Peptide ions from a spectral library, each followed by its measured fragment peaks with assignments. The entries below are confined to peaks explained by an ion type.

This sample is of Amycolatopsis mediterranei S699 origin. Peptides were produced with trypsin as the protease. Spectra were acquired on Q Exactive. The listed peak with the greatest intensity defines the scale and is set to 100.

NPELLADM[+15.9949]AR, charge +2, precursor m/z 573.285
(86.10 : 62) = imm L/I / (102.06 : 12) = imm E / (175.12 : 20) = y1 / (184.11 : 13) = a2 / (195.08 : 36) = b2-NH3 /
(212.10 : 66) = b2 / (323.13 : 12) = b3-H2O / (324.12 : 39) = b3-NH3 / (329.19 : 16) = y3-CH4SO / (340.19 : 20) = int PEL /
(341.14 : 48) = b3 / (393.19 : 20) = y3 / (437.20 : 14) = b4-NH3 / (444.22 : 11) = y4-CH4SO / (454.23 : 16) = b4 /
(508.22 : 31) = y4 / (515.26 : 46) = y5-CH4SO / (579.25 : 100) = y5 / (628.34 : 56) = y6-CH4SO / (692.34 : 84) = y6 /
(741.42 : 53) = y7-CH4SO / (805.42 : 66) = y7 / (870.47 : 19) = y8-CH4SO / (916.45 : 8) = y8-H2O / (934.46 : 23) = y8
Match confidence: 0.99

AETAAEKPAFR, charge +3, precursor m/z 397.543
(84.04 : 12) = imm E-H2O / (84.08 : 18) = imm K-NH3 / (102.06 : 32) = imm E / (115.09 : 11) = int AA-CO / (120.08 : 4) = imm F /
(141.10 : 9) = int PA-CO / (143.08 : 6) = int AA / (158.09 : 5) = y1-NH3 / (169.10 : 8) = int PA / (173.09 : 83) = a2 /
(175.12 : 27) = y1 / (201.09 : 34) = b2 / (244.13 : 10) = int TAA / (245.64 : 8) = y4++ / (284.12 : 6) = b3-H2O /
(309.69 : 7) = y5++ / (355.16 : 5) = b4-H2O / (365.21 : 6) = y6-H2O++ / (373.17 : 4) = b4 / (393.22 : 8) = y3 /
(409.73 : 23) = y7++ / (445.25 : 21) = y8++ / (473.25 : 6) = y4-NH3 / (490.28 : 100) = y4 / (495.77 : 18) = y9++ /
(551.29 : 6) = y10-H2O++ / (560.30 : 4) = y10++ / (601.35 : 9) = y5-NH3 / (618.37 : 26) = y5 / (747.41 : 20) = y6 /
(818.45 : 24) = y7
Match confidence: 0.99

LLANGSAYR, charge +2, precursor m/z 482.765
(86.10 : 100) = imm L/I / (87.06 : 2) = imm N / (136.08 : 5) = imm Y / (157.13 : 5) = int LA-CO / (158.09 : 2) = y1-NH3 /
(175.12 : 25) = y1 / (185.13 : 3) = int LA / (199.18 : 58) = a2 / (227.18 : 28) = b2 / (321.16 : 2) = y2-NH3 /
(338.18 : 2) = y2 / (409.22 : 2) = y3 / (496.25 : 3) = y4 / (553.27 : 16) = y5 / (650.29 : 3) = y6-NH3 /
(667.31 : 26) = y6 / (721.32 : 8) = y7-NH3 / (738.35 : 77) = y7 / (851.44 : 9) = y8
Match confidence: 0.99

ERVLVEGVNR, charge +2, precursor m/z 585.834
(84.04 : 8) = imm E-H2O / (86.10 : 48) = imm L/I / (102.06 : 15) = a1 / (112.09 : 15) = imm R-NH3 / (175.12 : 81) = y1 /
(269.12 : 47) = b2-NH3 / (272.13 : 20) = y2-NH3 / (286.15 : 31) = b2 / (368.19 : 20) = b3-NH3 / (385.22 : 6) = b3 /
(445.25 : 54) = y4 / (498.30 : 8) = b4 / (521.31 : 100) = y9++ / (574.29 : 33) = y5 / (576.83 : 72) = prec-H2O++ /
(577.32 : 79) = prec-NH3++ / (597.37 : 9) = b5 / (673.36 : 42) = y6 / (726.41 : 40) = b6 / (783.43 : 21) = b7 /
(786.44 : 40) = y7 / (854.50 : 13) = a8 / (882.50 : 17) = b8 / (885.51 : 53) = y8 / (968.55 : 7) = a9 /
(996.54 : 17) = b9 / (997.54 : 18) = b9 13C
Match confidence: 0.99